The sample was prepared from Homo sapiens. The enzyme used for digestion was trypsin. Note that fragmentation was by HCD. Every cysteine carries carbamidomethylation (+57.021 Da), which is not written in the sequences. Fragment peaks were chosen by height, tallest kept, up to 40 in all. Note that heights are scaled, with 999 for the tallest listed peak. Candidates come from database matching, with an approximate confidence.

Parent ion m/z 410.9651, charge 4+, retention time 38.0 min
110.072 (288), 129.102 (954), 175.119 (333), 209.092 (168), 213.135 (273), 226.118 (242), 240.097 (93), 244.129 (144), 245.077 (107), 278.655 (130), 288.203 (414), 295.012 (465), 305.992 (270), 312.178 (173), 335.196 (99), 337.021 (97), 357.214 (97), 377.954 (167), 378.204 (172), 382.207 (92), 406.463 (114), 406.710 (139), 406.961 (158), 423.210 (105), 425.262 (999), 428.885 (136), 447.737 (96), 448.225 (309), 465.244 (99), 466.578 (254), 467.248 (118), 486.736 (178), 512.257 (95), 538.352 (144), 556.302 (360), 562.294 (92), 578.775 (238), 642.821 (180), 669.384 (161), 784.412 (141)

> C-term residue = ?
Arginine, written R.

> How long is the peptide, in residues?
Its length is 13 residues.

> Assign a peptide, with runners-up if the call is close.
DKIKDEQDLMHIR, 98%

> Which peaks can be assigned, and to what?
110.072: imm. H
175.119: y1
213.135: y3^2+
226.118: b2-H2O
244.129: b2
245.077: int DE
278.655: y4^2+
288.203: y2
335.196: y5^2+
357.214: b3
382.207: y12^4+
406.463: parent-H2O^4+
406.710: parent-NH3^4+
406.961: parent-NH3^4+ M+1
425.262: y3
428.885: y10^3+
447.737: y7-H2O^2+
448.225: y7-NH3^2+
466.578: y11^3+
486.736: b8^2+
512.257: y8-H2O^2+
556.302: y4
578.775: y9^2+
642.821: y10^2+
669.384: y5
784.412: y6